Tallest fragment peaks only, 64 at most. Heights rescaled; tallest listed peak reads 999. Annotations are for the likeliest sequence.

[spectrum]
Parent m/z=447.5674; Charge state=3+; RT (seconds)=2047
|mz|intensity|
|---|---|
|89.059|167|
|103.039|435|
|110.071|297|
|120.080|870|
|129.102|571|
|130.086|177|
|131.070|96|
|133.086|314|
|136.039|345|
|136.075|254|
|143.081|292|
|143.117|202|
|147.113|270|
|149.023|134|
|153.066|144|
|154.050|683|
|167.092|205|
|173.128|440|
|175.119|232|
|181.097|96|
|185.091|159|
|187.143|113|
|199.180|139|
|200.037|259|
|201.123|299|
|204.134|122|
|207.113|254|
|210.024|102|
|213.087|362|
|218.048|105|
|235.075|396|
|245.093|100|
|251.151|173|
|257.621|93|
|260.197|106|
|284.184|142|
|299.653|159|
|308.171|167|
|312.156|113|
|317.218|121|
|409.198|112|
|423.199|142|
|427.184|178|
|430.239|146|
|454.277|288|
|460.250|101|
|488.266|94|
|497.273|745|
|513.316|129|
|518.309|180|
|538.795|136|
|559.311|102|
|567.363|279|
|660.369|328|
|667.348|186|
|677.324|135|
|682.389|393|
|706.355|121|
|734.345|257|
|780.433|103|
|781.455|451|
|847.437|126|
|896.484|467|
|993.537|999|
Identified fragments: 147.113 (y(1)+); 260.197 (y(2)+); 454.277 (y(3)+); 567.363 (y(4)+); 284.184 (y(4)++); 682.389 (y(5)+); 781.455 (y(6)+); 896.484 (y(7)+); 993.537 (y(8)+); 497.273 (y(8)++); 201.123 (b(2)+); 129.102 (y(1)-H2O+); 130.086 (y(1)-NH3+); 488.266 (y(8)-H2O++); 173.128 (a(2)+); 312.156 (int. PDV); 423.199 (int. DLH(+57.02)); 427.184 (int. PDVD); 734.345 (int. PDVDLH(+57.02)); 110.071 (Imm-H)
Putative peptide: ISM(+15.99)PDVDLH(+57.02)IK (speculative, 35%) or ISM(+15.99)PDVDLH(+57.02)LK (speculative, 35%) or other (speculative, 30%)
The I/L forms fit the peaks equally well.

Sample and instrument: Organism of origin: Mus musculus. Experimental condition: material: keratinocytes; genotype: Cre-inducible TurboID-MAP3K1 transgenic. Proteolysis was carried out with trypsin. Fragmentation by HCD; spectra measured on Orbitrap Eclipse.